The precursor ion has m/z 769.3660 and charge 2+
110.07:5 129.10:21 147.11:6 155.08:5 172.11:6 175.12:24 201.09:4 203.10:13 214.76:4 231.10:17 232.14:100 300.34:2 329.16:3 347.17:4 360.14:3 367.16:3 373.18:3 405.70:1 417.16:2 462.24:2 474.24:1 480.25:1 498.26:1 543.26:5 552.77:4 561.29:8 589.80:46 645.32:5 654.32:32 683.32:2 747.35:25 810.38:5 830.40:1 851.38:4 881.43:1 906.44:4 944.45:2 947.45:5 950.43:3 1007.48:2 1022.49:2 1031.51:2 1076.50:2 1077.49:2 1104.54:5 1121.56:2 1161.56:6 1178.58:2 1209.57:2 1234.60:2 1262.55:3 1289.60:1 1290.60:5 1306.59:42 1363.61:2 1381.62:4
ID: TEEGPTLSYGRDGR
Match confidence: confident
Other possibilities: none
Matched intensity: 73%
Cleavages seen: 8 of 13
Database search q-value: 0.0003
Measured neutral mass: 1536.717 Da
Residues whose order the peaks leave open: T1-E2, P5-T6, S8-R11
Peak labels: y1 at 175.12, y2 at 232.14, y3 at 347.17, y7 at 810.38, y7^2 at 405.70, y8^2 at 462.24, y10 at 1121.56, y10^2 at 561.29, y11^2 at 589.80, y12^2 at 654.32, b2 at 231.10, b3 at 360.14, b4 at 417.16, b12 at 1306.59, b13 at 1363.61, y3-H2O at 329.16, y5-NH3 at 543.26, y8-NH3 at 906.44, y10-NH3 at 1104.54, y10-NH3^2 at 552.77, y11-NH3 at 1161.56, y12-NH3 at 1290.60, y12-H2O^2 at 645.32, a2 at 203.10, internal GP at 155.08

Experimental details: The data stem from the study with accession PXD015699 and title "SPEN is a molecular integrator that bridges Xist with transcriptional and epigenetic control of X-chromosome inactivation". The origin of the sample is Mus musculus. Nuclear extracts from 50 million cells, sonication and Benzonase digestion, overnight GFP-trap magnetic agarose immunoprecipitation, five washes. Sample details: material: nuclear extract; extract: GFP-trap immunoprecipitate. The proteins were cleaved with trypsin. These are HCD spectra acquired on Q Exactive HF-X.